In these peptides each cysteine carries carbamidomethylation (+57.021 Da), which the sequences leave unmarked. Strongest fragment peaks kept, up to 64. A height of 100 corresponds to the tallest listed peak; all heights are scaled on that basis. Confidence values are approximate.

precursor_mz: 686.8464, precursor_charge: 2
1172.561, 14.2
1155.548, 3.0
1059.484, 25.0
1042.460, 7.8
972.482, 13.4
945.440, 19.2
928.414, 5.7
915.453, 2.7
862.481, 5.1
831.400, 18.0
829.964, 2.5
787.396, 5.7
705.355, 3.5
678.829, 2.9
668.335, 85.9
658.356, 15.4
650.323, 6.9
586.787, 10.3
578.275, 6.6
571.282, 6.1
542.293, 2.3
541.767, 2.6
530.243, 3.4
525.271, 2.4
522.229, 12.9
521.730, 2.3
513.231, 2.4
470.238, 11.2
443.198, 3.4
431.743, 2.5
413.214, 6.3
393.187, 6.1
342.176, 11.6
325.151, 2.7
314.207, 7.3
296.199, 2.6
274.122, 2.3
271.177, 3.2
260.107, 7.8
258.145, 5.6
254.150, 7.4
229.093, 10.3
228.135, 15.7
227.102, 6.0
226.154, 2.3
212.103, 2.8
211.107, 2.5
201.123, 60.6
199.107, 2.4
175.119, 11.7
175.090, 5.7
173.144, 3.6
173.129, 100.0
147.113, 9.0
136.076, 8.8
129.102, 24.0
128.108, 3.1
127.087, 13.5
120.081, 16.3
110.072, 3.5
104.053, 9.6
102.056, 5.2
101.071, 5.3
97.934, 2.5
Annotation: 102.06 imm(E), 110.07 imm(H), 129.10 y1-18, 136.08 imm(Y), 147.11 y1, 173.13 a2, 199.11 int PT, 201.12 b2, 228.14 int LN, 229.09 int NN, 258.15 y2-18, 296.20 b3-18, 314.21 b3, 342.18 int LNN, 393.19 int PTGH, 413.21 y3, 470.24 y4, 521.73 y9-17^2, 522.23 int PTGHE, 525.27 b5-17, 530.24 y9^2, 542.29 b5, 571.28 y5, 578.28 y10-17^2, 586.79 y10^2, 650.32 y6-18, 668.34 y6, 705.36 b6, 831.40 y7, 928.41 y8-17, 945.44 y8, 1042.46 y9-17, 1059.48 y9, 1155.55 y10-17, 1172.56 y10
Top hit: SILNNYPTGHEK
Confidence: confident
Mods: none | Chemical formula: C60H93N17O20 | Precursor mass error: -0.0 ppm | Explained intensity: 76% | Bond coverage: 9 of 11 | Protein match: NADH dehydrogenase [ubiquinone] flavoprotein 2, mitochondrial (NEMVEDRAFT_v1g90754, A7RRK0) | Position in protein: 41-52 | Species: Nematostella vectensis

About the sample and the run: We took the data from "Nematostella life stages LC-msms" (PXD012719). The sample derives from Nematostella vectensis. The study compares proteomes, especially toxin abundances, across life stages of the sea anemone Nematostella vectensis. Unfertilized eggs (4 replicates) were re-run separately from other stages to avoid carry-over of abundant adult toxins, and one adult female sample was re-run for comparability with the earlier dataset. The protease here was trypsin. Which instrument and fragmentation? Q Exactive and HCD.